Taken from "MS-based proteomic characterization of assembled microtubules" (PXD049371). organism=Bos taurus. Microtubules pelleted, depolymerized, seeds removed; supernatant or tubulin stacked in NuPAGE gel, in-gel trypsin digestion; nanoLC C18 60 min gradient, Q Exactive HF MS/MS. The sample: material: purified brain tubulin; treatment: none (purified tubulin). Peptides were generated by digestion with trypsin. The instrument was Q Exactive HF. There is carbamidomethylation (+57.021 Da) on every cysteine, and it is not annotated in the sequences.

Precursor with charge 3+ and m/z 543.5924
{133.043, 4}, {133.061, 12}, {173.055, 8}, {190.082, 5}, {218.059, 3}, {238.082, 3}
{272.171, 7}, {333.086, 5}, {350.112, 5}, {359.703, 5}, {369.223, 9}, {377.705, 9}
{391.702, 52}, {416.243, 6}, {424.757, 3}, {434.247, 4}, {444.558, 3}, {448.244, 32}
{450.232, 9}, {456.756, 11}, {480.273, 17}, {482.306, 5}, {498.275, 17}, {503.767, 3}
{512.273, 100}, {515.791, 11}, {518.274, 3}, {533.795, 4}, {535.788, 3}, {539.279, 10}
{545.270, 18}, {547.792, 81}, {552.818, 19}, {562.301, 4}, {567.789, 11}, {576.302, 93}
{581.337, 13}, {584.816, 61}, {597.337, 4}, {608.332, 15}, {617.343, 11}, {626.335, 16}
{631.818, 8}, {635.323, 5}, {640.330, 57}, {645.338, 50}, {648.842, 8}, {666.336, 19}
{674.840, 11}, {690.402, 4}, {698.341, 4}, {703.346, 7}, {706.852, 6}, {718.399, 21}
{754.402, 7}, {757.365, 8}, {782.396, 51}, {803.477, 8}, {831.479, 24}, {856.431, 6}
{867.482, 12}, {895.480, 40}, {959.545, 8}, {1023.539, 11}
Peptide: M[Oxidation]REIVHLQAGQCGN
Certainty: tentative, 50%
Runners-up: M[Oxidation]REIVHIQAGQCGN, tentative, 50%
Identified fragments, assuming the first: y1 at 133.061, y2 at 190.082, y3 at 350.112, b5 at 645.338, b6 at 782.396, b6^2 at 391.702, b7 at 895.480, b7^2 at 448.244, b8 at 1023.539, b8^2 at 512.273, b9^2 at 547.792, b10^2 at 576.302, b11^2 at 640.330, y2-17 at 173.055, y3-17 at 333.086, b5-64 at 581.337, b6-64 at 718.399, b7-64 at 831.479, b8-64 at 959.545, b9-17^2 at 539.279, b10-17^2 at 567.789, b11-17^2 at 631.818, a5 at 617.343, a6 at 754.402, a7 at 867.482, internal CG at 218.059, immonium C(cam) at 133.043